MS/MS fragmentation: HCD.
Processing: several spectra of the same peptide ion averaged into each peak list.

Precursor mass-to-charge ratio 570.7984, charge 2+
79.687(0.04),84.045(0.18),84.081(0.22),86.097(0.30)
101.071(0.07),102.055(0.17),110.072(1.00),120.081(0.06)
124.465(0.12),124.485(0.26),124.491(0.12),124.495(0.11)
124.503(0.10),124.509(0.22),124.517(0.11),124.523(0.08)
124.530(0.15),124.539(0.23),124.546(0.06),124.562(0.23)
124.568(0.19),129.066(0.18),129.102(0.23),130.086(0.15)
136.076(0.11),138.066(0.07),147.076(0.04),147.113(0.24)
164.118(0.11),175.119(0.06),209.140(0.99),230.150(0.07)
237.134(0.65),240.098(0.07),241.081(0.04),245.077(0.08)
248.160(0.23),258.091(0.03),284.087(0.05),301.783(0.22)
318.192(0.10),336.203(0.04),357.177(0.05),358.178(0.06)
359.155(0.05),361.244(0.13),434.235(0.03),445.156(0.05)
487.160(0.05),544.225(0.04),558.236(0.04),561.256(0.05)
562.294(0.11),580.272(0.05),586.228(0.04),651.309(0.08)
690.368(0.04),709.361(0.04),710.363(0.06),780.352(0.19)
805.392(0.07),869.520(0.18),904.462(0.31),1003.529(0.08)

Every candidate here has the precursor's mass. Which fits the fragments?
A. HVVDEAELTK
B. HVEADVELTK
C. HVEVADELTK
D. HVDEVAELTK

A; HVVDEAELTK.

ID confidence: near certain
Annotation:
y1 147.11
y2 248.16
y3 361.24
y6 690.37
y7 805.39
y8 904.46
y9 1003.53
b2 237.13
b3 336.20
b5 580.27
b6 651.31
b7 780.35
y1-H2O 129.10
y1-NH3 130.09
y2-H2O 230.15
b3-H2O 318.19
a2 209.14
int. DE 245.08
int. DEAE 445.16
Imm-E-H2O 84.05
Imm-K-NH3 84.08
Imm-L/I 86.10
Imm-E 102.06
Imm-H 110.07